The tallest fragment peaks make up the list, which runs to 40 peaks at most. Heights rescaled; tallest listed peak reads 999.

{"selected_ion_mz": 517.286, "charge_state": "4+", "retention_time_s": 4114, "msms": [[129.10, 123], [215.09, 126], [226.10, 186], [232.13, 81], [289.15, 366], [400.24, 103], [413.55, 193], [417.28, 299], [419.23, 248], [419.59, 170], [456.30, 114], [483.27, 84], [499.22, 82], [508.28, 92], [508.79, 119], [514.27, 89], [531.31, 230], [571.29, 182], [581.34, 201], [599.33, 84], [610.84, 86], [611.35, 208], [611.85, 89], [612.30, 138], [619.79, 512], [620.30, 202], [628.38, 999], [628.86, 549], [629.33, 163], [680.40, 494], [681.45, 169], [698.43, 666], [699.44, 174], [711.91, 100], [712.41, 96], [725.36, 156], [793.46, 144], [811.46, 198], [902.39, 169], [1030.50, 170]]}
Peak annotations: 232.13 [y2+ +GR], 289.15 [y3+ +G], 417.28 [y4+ +Q], 531.31 [y5+ +N], 902.39 [y8+ +EEI], 1030.50 [y9+ +K], 628.38 [y11++ +PQ], 419.23 [y11+++], 599.33 [b5+], 698.43 [b6+ +V], 811.46 [b7+ +L], 711.91 [b12++], 400.24 [y4-NH3+], 514.27 [y5-NH3+], 725.36 [y13-H2O++], 581.34 [b5-H2O+], 680.40 [b6-H2O+], 793.46 [b7-H2O+], 456.30 [a4+], 215.09 [a2+ or y2-NH3+], 619.79 [y11-H2O++ or y11-NH3++], 681.45 [b6-H2O+ isotope], 699.44 [b6+ isotope]
Best hit: ELLKDVLPQKEEINQGGR
Probability correct: 0.99
Competing matches: none in contention
PTMs: none | Explained intensity: 68% | Bond coverage: 10 of 17 | Protein's organism: Homo sapiens | Observed mass: 2065.115 Da | Residues the ladder does not order: E1-D5, P8-Q9, G17-R18

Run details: The biological source of the sample is Homo sapiens. Proteolysis: trypsin. Measured on Orbitrap Fusion Lumos (HCD). The fragment scans are low resolution (about ±0.5 m/z).